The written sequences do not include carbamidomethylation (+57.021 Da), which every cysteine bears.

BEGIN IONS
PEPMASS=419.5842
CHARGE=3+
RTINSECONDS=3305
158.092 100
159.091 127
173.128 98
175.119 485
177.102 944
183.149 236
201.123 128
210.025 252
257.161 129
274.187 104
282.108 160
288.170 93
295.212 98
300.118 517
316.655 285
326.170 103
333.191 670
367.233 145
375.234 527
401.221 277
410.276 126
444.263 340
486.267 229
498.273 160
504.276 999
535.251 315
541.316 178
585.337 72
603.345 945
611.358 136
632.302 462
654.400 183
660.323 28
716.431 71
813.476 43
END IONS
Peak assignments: y1 +R (175.119) | y2 +V (274.187) | y3 +T (375.234) | y4 +E (504.276) | y5 +V (603.345) | y6 +I (716.431) | y7 +P (813.476) | b4 (444.263) | b5 +P (541.316) | b6 +I (654.400) | y1-NH3 (158.092) | y2-NH3 (257.161) | y4-H2O (486.267) | y5-H2O (585.337) | b3-H2O (295.212) | internal-TV-CO (173.128) | internal-TV (201.123)
Peptide matches: {"AKLMPIVETVR": "99%"}
Modifications: none | Monoisotopic mass: 1255.7322 Da | Cleavages seen: 7 of 10 | Species: Salmo salar | Precursor neutral mass: 1255.731 Da

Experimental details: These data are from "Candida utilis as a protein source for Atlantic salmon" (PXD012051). Sample origin: Salmo salar. Sample details: material: blood plasma. Enzymatic digestion was performed using trypsin. Measured on Q Exactive.